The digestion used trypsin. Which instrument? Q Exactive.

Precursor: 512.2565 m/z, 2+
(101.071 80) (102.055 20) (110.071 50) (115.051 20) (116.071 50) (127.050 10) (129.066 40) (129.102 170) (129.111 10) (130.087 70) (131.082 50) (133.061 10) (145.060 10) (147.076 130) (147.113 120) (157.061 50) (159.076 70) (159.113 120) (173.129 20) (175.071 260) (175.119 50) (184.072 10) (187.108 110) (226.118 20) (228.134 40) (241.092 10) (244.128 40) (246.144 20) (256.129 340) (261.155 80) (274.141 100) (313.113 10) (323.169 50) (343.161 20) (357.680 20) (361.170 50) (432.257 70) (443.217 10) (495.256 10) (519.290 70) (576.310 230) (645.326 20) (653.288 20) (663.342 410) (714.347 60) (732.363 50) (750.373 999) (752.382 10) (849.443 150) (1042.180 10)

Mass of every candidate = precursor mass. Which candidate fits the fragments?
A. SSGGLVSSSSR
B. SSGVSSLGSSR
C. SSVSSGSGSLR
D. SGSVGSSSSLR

Answer: C
Matched fragment ions of the b and y series: 3 for A, 4 for B, 10 for C and 2 for D.

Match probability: 0.99
Annotated peaks:
mz,ion
127.050,int(SG-H2O)
145.060,int(SG)
147.076,a2
157.061,b2-H2O
159.113,int(SV-CO)
175.071,b2
175.119,y1
187.108,int(SV)
246.144,a3
256.129,b3-H2O
274.141,b3
323.169,y7-H2O++
343.161,b4-H2O
361.170,b4
432.257,y4
519.290,y5
576.310,y6
645.326,y7-H2O
663.342,y7
732.363,y8-H2O
750.373,y8
849.443,y9